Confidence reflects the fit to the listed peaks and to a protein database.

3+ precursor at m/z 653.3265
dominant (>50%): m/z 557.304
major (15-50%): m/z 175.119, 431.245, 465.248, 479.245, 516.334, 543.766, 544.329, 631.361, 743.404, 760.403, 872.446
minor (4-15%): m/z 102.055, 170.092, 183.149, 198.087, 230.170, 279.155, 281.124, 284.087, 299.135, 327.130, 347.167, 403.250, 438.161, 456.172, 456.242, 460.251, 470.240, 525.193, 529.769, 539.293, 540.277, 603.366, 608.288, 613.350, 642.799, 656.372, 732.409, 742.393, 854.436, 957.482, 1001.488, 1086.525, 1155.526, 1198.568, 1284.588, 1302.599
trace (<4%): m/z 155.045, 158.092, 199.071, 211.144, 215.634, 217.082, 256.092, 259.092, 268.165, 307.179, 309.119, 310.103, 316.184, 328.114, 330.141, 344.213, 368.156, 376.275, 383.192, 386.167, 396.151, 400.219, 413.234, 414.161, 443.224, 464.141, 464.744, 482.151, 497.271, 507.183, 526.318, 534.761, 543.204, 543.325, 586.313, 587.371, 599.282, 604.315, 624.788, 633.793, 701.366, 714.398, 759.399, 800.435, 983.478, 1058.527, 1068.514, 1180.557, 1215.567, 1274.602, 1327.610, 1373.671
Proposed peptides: {"[TMT6plex]-GGSISEAS[Dehydrated]GEESVPLGDR": "85%", "another sequence or form": "15%"}
Modifications: a TMT 6/10/11-plex tag on the N-terminus and dehydration on S8; Molecular formula: C78[13C]4H133N22[15N]O32; Monoisotopic mass: 1956.9592 Da; Share of listed intensity explained: 73%; Bonds covered: 13 of 17; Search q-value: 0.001; Precursor neutral mass: 1956.958 Da
Peak labels: 175.119 y1; 347.167 y3; 460.251 y4; 557.304 y5; 279.155 y5(2+); 656.372 y6; 743.404 y7; 872.446 y8; 1001.488 y9; 1198.568 y12; 1327.610 y13; 344.213 b2; 431.245 b3; 544.329 b4; 631.361 b5; 760.403 b6; 957.482 b9; 1086.525 b10; 1215.567 b11; 1302.599 b12; 158.092 y1-NH3; 330.141 y3-NH3; 443.224 y4-NH3; 539.293 y5-H2O; 540.277 y5-NH3; 854.436 y8-H2O; 983.478 y9-H2O; 1180.557 y12-H2O; 413.234 b3-H2O; 526.318 b4-H2O; 613.350 b5-H2O; 742.393 b6-H2O; 1068.514 b10-H2O; 1284.588 b12-H2O; 403.250 a3; 516.334 a4; 603.366 a5; 732.409 a6; 1058.527 a10; 1274.602 a12; 183.149 int PL-CO; 198.087 int AS[Dehydrated]G; 199.071 int SE-H2O; 211.144 int PL; 217.082 int SE; 256.092 int S[Dehydrated]GE; 259.092 int EE; 268.165 int PLG; 327.130 int EAS[Dehydrated]G; 383.192 int PLGD; 102.055 imm E; 230.170 cleaved tag

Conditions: The sample material stems from Mus musculus. Sample details: strain: C57BL/6J; material: quadriceps muscle; extract: TiO2 phosphopeptide enrichment (acetyl-lysine flow-through); sex: female; mixed groups: young, aged, aged + Corylin, pooled reference. The peptides come from proteins digested with trypsin. Measured on Orbitrap Fusion Lumos.